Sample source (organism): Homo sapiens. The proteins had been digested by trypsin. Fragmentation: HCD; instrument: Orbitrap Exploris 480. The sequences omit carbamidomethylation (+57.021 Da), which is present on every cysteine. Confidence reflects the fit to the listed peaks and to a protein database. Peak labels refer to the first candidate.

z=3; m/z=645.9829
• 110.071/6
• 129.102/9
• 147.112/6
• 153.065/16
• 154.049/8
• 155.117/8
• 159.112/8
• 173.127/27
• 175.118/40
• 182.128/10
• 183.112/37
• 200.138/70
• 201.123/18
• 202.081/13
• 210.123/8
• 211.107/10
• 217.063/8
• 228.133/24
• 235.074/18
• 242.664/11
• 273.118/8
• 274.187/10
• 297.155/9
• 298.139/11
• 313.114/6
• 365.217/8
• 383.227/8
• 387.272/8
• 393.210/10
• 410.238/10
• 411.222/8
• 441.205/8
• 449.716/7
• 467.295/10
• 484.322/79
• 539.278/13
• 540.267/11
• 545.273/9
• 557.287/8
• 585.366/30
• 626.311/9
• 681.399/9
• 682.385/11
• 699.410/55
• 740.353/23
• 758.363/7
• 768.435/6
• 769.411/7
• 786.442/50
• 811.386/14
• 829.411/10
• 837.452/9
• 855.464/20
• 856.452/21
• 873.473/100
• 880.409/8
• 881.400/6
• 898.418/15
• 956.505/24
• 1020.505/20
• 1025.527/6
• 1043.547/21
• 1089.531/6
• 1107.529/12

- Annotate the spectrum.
  173.127: internal-SL-CO | 175.118: y1 | 183.112: internal-SL-H2O | 200.138: a2 | 201.123: internal-SL | 202.081: internal-SN | 210.123: b2-H2O | 211.107: b2-NH3 | 217.063: internal-SM(+15.99)-H2O | 228.133: b2 | 235.074: internal-SM(+15.99) | 242.664: y4 2+ | 273.118: internal-SNA | 274.187: y2 | 297.155: b3-H2O | 298.139: b3-NH3 | 387.272: y3 | 410.238: b4-H2O | 411.222: b4-NH3 | 467.295: y4-NH3 | 484.322: y4 | 539.278: b5-H2O | 540.267: b5-NH3 | 545.273: y10-H2O 2+ | 557.287: b5 | 585.366: y5 | 626.311: b6-H2O | 681.399: y6-H2O | 682.385: y6-NH3 | 699.410: y6 | 740.353: b7-H2O | 758.363: b7 | 768.435: y7-H2O | 769.411: y7-NH3 | 786.442: y7 | 811.386: y15 2+ | 855.464: y8-H2O | 856.452: y8-NH3 | 873.473: y8 | 898.418: b9-H2O | 956.505: y9-CH4SO | 1020.505: y9 | 1043.547: y10-CH4SO | 1089.531: y10-H2O | 1107.529: y10

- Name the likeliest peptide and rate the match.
  QVSLESNASM(+15.99)SSNTPLVR (99%)

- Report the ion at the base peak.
  m/z 873.473 represents y8, namely the last 8 residues (SSNTPLVR), charge 1+.

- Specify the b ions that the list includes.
  b2, b5 and b7.

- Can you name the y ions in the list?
  y1, y2, y3, y4, y5, y6, y7, y8, y9, y10 and y15.

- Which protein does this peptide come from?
  Fibroblast growth factor receptor 3 (FGFR3, P22607), residues 422 to 439.